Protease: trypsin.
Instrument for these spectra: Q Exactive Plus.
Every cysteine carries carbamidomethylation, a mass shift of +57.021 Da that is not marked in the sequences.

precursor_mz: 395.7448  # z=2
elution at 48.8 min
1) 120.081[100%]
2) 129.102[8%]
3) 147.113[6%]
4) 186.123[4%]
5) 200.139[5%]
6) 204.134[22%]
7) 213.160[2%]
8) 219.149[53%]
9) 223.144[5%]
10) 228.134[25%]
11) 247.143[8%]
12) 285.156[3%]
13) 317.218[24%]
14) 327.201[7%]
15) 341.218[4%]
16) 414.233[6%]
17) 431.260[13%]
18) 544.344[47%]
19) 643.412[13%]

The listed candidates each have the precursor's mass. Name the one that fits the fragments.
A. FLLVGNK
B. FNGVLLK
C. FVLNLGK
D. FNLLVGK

It is C, FVLNLGK.

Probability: 99%
Explained peaks: 120.081 [immonium F], 219.149 [a2], 544.344 [y5], 228.134 [int. LN], 317.218 [y3], 204.134 [y2], 643.412 [y6], 431.260 [y4], 247.143 [b2], 129.102 [y1-H2O], 327.201 [int. VLN], 414.233 [y4-NH3], 147.113 [y1], 200.139 [int. LN-CO], 186.123 [y2-H2O], 341.218 [int. LNL], 285.156 [int. NLG], 213.160 [int. VL]